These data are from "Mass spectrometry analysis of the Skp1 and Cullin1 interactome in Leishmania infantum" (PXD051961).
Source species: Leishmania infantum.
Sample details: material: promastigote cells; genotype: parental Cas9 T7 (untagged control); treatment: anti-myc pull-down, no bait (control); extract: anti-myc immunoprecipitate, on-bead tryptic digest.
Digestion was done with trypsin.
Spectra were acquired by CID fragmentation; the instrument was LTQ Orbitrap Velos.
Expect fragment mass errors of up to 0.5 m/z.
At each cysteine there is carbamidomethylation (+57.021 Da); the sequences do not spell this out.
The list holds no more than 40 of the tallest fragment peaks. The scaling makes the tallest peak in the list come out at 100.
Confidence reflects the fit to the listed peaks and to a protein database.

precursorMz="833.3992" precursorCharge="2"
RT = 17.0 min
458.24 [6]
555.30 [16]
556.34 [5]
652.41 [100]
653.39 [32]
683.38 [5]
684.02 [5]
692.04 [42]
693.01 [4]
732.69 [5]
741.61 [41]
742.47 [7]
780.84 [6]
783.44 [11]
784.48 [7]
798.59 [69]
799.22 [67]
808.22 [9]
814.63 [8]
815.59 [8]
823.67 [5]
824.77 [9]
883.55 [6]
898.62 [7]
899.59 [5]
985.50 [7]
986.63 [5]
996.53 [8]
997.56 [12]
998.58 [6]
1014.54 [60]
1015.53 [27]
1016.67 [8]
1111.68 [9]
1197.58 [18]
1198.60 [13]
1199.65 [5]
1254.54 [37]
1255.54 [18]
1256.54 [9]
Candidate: AIVQGPDSDMPPPGER
Conf.: very high
Modifications: none
Precursor mass error: +0.6 ppm
Source protein: Probable eukaryotic initiation factor 4A (LINF_320009100, A0A6L0XLA9)
Protein positions: 308-323
Neutral mass: 1664.784 Da
Stretches of unproven order: A1-I2, P6-D7, S8-D9, P13-R16
Ion assignments:
652.41  y6
1014.54  b10
692.04  y13++
741.61  y14++
1254.54  y12
653.39  y6 isotope
1015.53  b10 isotope
1197.58  y11
1255.54  y12 isotope
555.30  y5
1198.60  y11 isotope
997.56  b10-NH3
783.44  y7
824.77  p-H2O++
1111.68  b11
996.53  b10-H2O
985.50  y9
784.48  y7 isotope
458.24  y4
998.58  b10-NH3 isotope
883.55  b9
556.34  y5 isotope
986.63  y9 isotope